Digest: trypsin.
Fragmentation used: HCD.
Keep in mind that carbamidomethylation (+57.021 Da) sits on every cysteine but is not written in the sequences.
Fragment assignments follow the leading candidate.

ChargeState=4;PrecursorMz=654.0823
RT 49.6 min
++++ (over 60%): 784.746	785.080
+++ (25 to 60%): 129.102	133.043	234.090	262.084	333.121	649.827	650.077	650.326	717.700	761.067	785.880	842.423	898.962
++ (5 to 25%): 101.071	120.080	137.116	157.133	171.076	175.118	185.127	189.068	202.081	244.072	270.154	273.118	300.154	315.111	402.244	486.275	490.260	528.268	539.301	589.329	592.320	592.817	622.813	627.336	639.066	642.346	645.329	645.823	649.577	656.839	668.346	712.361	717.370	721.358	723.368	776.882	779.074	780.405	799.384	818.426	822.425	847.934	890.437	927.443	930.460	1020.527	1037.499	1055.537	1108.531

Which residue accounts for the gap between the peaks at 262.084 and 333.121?
The step is 71.037; alanine (A) has residue mass 71.037 and matches it.

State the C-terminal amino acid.
Arginine, R.

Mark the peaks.
175.118 y1 +R; 402.244 y3 +VQ; 539.301 y4 +H; 270.154 y4(2+); 668.346 y5 +E; 799.384 y6 +M; 927.443 y7 +Q; 1055.537 y8 +K; 528.268 y8(2+); 592.320 y9(2+) +K; 656.839 y10(2+) +E; 721.358 y11(2+) +E; 785.880 y12(2+) +E; 842.423 y13(2+) +L; 898.962 y14(2+) +L; 642.346 y15(3+) +K; 1020.527 y16(2+) +D; 723.368 y17(3+) +Q; 761.067 y18(3+) +L; 784.746 y19(3+) +A; 818.426 y20(3+) +T; 262.084 b2 +CT; 333.121 b3 +A; 930.460 b8; 650.326 y5-H2O; 712.361 y11-H2O(2+); 776.882 y12-H2O(2+); 244.072 b2-H2O; 315.111 b3-H2O; 133.043 a1; 234.090 a2; 649.577 parent-H2O(4+); 649.827 parent-NH3(4+); 157.133 int AL-CO; 185.127 int AL; 101.071 Imm-Q; 592.817 y9(2+) isotope; 650.077 parent-NH3(4+) isotope; 785.080 y19(3+) isotope

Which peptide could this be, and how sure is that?
CTALQDKLLEEEKKQMEHVQR
Estimated probability: 99%

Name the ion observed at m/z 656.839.
At m/z 656.839: y10(2+), corresponding to the last 10 residues (EKKQMEHVQR), charge 2+.

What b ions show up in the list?
b2, b3 and b8.

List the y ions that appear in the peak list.
y1, y3, y4, y5, y6, y7, y8, y9, y10, y11, y12, y13, y14, y15, y16, y17, y18, y19 and y20.

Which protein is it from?
THO complex subunit 2 (THOC2, Q8NI27), residues 931 to 951.